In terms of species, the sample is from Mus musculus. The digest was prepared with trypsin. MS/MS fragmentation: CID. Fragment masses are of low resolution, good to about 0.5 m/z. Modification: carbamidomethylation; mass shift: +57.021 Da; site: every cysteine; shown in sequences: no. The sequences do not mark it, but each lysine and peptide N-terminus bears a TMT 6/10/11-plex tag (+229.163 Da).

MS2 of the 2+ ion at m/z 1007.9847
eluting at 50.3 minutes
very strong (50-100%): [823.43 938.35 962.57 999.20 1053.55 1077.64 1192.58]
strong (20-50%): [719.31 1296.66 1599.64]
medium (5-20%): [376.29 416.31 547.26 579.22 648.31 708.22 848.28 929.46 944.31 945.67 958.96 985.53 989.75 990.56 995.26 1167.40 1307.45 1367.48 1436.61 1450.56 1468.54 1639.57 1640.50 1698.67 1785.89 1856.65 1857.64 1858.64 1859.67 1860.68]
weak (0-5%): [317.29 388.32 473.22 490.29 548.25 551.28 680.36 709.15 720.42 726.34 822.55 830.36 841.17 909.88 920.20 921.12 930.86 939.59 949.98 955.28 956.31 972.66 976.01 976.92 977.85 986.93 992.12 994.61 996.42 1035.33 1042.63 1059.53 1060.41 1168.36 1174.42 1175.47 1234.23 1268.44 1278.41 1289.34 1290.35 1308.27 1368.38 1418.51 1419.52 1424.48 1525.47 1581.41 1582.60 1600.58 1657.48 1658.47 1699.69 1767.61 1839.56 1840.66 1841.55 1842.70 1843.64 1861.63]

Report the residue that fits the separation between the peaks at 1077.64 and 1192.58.
With a residue mass of 115.03, aspartate (D) matches the gap of 114.94.

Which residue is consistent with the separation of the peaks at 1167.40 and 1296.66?
The difference is 129.26, which corresponds to glutamate (E), residue mass 129.04.

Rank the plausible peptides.
SVYEDDDNEATGNK, probability 99%

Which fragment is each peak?
prec-H2O++ at 999.20, y7 at 962.57, b7 at 1053.55, b5 at 823.43, y9 at 1192.58, y8 at 1077.64, b6 at 938.35, y5 at 719.31, b9 at 1296.66, y12 at 1599.64, b4 at 708.22, y4 at 648.31, y10 at 1307.45, y3 at 547.26, y11 at 1436.61, b10 at 1367.48, b3 at 579.22, b2 at 416.31, b13 at 1639.57, b11 at 1468.54, b8 at 1167.40, y13 at 1698.67, y1 at 376.29, b13 M+1 at 1640.50, b11-H2O at 1450.56, y6 at 848.28, y7-H2O at 944.31, b1 at 317.29, y10 M+1 at 1308.27, b12 at 1525.47, y9-H2O at 1174.42, y12 M+1 at 1600.58, b10 M+1 at 1368.38, y2 at 490.29, a2 at 388.32, a3 at 551.28, y8-H2O at 1059.53, y11-H2O at 1418.51, b4 M+1 at 709.15, y5 M+1 at 720.42, b7-H2O at 1035.33, y6-H2O at 830.36, y12-NH3 at 1582.60, a4 at 680.36, b8 M+1 at 1168.36, y13 M+1 at 1699.69, y3 M+1 at 548.25, b9-H2O at 1278.41

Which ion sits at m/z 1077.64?
Peak at m/z 1077.64, assigned y8: the last 8 residues (DNEATGNK), charge 1+.